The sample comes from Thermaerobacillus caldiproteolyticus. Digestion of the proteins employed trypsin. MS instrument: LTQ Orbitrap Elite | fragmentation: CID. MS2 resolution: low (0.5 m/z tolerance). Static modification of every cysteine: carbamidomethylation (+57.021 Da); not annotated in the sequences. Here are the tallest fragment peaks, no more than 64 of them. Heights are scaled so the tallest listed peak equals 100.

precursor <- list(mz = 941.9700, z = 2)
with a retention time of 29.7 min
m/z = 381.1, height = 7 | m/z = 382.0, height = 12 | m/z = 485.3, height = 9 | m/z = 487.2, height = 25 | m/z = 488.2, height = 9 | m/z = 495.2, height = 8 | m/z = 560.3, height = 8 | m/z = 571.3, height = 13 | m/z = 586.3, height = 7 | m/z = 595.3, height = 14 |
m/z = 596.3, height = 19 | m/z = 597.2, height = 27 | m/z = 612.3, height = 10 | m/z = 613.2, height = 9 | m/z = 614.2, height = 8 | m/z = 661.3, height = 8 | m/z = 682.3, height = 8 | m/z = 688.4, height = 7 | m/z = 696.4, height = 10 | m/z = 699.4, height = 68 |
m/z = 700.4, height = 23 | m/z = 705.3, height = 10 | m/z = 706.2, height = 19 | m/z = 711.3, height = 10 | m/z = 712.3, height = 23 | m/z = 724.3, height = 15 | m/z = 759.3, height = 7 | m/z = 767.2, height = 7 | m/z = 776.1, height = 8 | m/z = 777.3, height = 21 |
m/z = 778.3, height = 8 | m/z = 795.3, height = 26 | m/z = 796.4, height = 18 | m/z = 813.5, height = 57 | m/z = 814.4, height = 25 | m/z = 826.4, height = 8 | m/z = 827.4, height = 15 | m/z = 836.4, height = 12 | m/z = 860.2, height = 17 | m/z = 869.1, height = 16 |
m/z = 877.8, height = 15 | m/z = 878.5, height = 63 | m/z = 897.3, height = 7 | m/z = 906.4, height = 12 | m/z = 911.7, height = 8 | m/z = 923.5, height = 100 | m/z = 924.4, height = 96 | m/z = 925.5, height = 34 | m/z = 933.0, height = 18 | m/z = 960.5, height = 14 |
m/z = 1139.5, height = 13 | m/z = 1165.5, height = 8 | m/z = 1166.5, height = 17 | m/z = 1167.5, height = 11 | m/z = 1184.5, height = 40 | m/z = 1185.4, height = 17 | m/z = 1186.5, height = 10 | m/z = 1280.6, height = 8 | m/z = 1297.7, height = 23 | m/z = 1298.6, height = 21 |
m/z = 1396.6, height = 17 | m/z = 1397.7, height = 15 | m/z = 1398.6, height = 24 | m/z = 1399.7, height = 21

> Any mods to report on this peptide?
Modifications to report: none.

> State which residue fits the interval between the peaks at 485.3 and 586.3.
The gap comes to 101.0. The residue that fits is threonine (T), residue mass 101.0.

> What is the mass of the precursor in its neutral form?
1881.925 Da, found by subtracting 1.00728 from the m/z and multiplying the difference by 2.

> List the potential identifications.
AGENITGTTDSHPDAIRK (high)

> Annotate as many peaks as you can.
487.2 = y4 | 699.4 = y6 | 836.4 = y7 | 923.5 = y8 | 1139.5 = y10 | 1297.7 = y12 | 1398.6 = y13 | 813.5 = y15^2 | 485.3 = b5 | 586.3 = b6 | 960.5 = b10 | 1184.5 = b12 | 1396.6 = b14 | 682.3 = y6-NH3 | 1280.6 = y12-NH3 | 827.4 = b9-H2O | 1166.5 = b12-H2O | 869.1 = b17^2 or y16-H2O^2 | 906.4 = y8-NH3 or y17^2 | 933.0 = prec-H2O^2 | 488.2 = y4 iso1 | 700.4 = y6 iso1 | 1185.4 = b12 iso1 | 1298.6 = y12 iso1 | 1397.7 = b14 iso1 | 1399.7 = y13 iso1

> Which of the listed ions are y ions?
y4, y6, y7, y8, y10, y12, y13 and y15.

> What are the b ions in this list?
b5, b6, b10, b12 and b14.